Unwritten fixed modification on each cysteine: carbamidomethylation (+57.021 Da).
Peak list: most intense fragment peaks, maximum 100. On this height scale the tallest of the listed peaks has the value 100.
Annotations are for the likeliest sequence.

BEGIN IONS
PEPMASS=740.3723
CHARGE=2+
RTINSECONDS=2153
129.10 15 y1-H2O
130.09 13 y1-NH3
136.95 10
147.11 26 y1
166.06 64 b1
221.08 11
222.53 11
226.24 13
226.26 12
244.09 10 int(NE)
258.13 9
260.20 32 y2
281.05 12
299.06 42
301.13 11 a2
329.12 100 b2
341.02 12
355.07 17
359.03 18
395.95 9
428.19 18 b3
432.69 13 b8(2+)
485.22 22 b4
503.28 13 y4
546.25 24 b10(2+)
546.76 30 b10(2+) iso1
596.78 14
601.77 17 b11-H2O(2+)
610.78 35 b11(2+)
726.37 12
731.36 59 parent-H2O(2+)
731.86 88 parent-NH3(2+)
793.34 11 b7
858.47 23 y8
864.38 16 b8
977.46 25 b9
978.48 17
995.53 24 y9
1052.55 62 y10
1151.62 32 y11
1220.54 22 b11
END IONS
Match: (fo)-HYVGHGNAINELK [very likely, 90%]
PTMs: formylation on the N-terminus
Formula: C65H98N20O20
Calculated mass: 1478.7266 Da
Precursor mass error: +2.3 ppm
Cleavages seen: 11 of 12
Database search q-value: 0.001
Neutral mass: 1478.730 Da
Order not shown by the fragments: G6-N7

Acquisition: Origin (species): Homo sapiens. Conditions of this sample: strain: HUVEC; material: endothelial cell lysate; extract: EZH2 immunoprecipitate. The digesting enzyme was trypsin. Fragmentation: HCD; instrument: Orbitrap Exploris 240.